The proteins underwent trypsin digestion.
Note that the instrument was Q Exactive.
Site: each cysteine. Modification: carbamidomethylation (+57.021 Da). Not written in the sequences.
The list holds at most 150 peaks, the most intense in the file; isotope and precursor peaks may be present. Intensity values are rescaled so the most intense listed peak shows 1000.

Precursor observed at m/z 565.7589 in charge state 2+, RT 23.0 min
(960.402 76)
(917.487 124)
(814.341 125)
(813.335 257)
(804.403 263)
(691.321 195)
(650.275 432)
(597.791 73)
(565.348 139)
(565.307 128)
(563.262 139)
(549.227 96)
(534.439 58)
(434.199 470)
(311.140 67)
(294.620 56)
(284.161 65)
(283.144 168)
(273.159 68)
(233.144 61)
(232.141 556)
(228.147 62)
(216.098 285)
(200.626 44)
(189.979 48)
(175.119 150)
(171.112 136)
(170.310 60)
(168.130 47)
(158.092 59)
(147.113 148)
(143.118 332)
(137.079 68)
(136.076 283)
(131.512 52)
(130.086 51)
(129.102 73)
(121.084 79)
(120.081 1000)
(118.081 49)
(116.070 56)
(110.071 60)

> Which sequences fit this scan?
GLFYTDSN(deam)GR (99%)

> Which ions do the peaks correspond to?
imm F 120.081, imm F iso1 121.084, imm Y 136.076, imm Y iso1 137.079, a2 143.118, y1-NH3 158.092, b2 171.112, y1 175.119, y2 232.141, y2 iso1 233.144, int. FY-CO 283.144, int. FY 311.140, y4 434.199, y5 549.227, y6 650.275, y7 813.335, y7 iso1 814.341, y8 960.402

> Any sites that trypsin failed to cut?
The peptide contains none.

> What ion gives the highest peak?
Ion imm F is the peak at m/z 120.081: the immonium ion of phenylalanine.

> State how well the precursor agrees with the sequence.
theoretical_mz=565.7593; error=-0.7 ppm.

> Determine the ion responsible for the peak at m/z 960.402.
m/z 960.402 corresponds to y8, i.e. the last 8 residues (FYTDSNGR), charge 1+.